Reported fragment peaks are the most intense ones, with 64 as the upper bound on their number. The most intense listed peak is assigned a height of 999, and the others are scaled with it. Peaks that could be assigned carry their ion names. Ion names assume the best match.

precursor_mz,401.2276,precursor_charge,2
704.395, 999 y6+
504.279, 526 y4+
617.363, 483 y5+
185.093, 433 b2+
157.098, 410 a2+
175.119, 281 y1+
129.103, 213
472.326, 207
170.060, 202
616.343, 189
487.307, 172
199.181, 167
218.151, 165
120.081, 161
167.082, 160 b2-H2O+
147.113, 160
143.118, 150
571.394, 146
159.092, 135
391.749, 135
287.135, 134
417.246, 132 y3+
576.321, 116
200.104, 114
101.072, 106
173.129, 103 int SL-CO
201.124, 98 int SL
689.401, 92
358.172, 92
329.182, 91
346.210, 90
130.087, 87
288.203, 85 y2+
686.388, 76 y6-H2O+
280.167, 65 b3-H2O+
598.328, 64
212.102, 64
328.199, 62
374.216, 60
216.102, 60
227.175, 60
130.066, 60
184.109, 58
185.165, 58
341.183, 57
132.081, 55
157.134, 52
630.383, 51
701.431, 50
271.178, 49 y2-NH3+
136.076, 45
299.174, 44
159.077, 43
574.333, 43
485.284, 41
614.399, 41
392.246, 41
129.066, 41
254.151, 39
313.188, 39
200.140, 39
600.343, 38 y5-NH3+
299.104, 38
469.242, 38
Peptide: PSLSELR
Est. probability: 98%
Mods: none; Chemical formula: C34H60N10O12; Calculated monoisotopic mass: 800.4392 Da; Share of listed intensity explained: 47%; Bonds covered: 6 of 6; Precursor neutral mass: 800.441 Da; Order not shown by the fragments: none

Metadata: The protease used was trypsin. Precursor fragmentation: HCD.